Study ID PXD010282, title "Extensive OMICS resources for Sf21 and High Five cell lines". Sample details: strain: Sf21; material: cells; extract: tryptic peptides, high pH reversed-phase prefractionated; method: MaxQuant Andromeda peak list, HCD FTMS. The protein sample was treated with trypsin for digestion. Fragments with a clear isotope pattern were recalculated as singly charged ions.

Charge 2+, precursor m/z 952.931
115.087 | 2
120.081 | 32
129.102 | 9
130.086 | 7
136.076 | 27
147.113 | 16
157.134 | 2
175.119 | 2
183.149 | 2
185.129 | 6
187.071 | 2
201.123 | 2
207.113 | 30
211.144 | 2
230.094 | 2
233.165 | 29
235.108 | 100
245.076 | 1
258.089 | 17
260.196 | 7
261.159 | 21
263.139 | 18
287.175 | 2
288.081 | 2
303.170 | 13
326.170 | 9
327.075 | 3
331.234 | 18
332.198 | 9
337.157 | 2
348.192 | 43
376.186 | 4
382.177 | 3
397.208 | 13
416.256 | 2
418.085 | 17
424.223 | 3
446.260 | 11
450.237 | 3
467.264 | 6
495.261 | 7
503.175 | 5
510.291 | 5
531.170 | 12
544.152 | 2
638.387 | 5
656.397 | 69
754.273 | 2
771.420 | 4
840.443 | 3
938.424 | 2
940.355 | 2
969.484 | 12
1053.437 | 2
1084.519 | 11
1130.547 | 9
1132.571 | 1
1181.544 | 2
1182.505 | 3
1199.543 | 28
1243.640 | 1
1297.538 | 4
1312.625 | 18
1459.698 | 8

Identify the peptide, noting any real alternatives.
* YALFLDDES[Phospho]DPLDALK (confidence 0.99)

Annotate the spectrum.
120.08,imm. F
129.10,y1-H2O+
130.09,y1-NH3+
136.08,imm. Y
147.11,y1+
157.13,int(AL-CO)
183.15,int(PL-CO)
185.13,int(AL)
187.07,int(DA)
207.11,a2+
211.14,int(PL)
233.17,int(LF-CO)
235.11,b2+
245.08,int(DE)
260.20,y2+
261.16,int(LF)
326.17,int(DPL)
331.23,y3+
332.20,int(ALF)
348.19,b3+
376.19,int(FLD)
397.21,int(PLDA)
446.26,y4+
467.26,a4+
495.26,b4+
510.29,int(PLDAL)
638.39,y6-H2O+
656.40,y6+
771.42,y7+
840.44,y8-H3PO4+
938.42,y8+
969.48,y9-H3PO4+
1084.52,y10-H3PO4+
1199.54,y11-H3PO4+
1312.63,y12-H3PO4+
1459.70,y13-H3PO4+

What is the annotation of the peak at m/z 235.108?
m/z 235.108 is assigned as b2+, that is, the first 2 residues (YA), charge 1+.

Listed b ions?
b2, b3 and b4.